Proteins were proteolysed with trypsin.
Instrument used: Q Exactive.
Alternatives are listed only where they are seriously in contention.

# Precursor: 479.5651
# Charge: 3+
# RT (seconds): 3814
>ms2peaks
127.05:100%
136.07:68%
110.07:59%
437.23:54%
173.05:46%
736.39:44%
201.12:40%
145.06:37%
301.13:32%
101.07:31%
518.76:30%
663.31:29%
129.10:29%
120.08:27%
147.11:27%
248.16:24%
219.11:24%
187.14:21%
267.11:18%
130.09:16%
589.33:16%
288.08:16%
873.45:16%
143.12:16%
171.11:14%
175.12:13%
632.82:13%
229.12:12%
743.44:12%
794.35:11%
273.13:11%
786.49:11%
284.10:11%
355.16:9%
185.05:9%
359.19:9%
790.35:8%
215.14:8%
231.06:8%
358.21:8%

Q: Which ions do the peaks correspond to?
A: 147.11: y1, 248.16: y2, 589.33: y5, 736.39: y6, 873.45: y7, 437.23: y7++, 518.76: y8++, 632.82: y10++, 173.05: b2, 288.08: b3, 129.10: y1-H2O, 130.09: y1-NH3, 358.21: y3-H2O, 359.19: y3-NH3, 145.06: a2, 201.12: int(DI-CO), 229.12: int(DI), 231.06: int(DD), 273.13: int(YH-CO), 301.13: int(YH), 101.07: immonium Q, 110.07: immonium H, 120.08: immonium F, 136.07: immonium Y

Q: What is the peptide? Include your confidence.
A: GDDIYHFNVQTK (confidence 99%)

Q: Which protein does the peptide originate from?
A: Hemopexin (hpxa, A0A671W147), residues 154 to 165 (not unique: other genes encoding it, 1).